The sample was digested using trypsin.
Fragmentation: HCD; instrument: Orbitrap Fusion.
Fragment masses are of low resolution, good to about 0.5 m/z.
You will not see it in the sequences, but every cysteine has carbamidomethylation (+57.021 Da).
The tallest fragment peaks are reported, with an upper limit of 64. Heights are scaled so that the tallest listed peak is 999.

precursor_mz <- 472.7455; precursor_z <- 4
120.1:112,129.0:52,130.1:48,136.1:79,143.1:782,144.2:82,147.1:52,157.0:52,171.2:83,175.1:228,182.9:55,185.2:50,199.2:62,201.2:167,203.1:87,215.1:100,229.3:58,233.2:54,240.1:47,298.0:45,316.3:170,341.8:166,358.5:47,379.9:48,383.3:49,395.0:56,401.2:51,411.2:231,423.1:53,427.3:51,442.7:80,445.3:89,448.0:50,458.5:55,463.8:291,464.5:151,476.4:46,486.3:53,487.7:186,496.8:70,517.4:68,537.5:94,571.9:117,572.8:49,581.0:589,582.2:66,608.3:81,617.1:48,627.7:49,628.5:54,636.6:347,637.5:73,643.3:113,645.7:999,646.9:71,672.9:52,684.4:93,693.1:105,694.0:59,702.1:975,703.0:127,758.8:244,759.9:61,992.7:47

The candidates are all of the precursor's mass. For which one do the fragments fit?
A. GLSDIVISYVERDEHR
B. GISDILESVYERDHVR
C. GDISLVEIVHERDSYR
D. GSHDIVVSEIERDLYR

(B)

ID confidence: 99%
Identified fragments: 136.1 [immonium Y] | 143.1 [a2] | 171.2 [b2] | 175.1 [y1] | 240.1 [b3-H2O] | 341.8 [y5^2] | 411.2 [y3] | 486.3 [b5] | 487.7 [y7^2] | 537.5 [y8^2] | 571.9 [y9-H2O^2 or b15^3] | 581.0 [y9^2] | 645.7 [y10^2] | 702.1 [y11^2] | 758.8 [y12^2]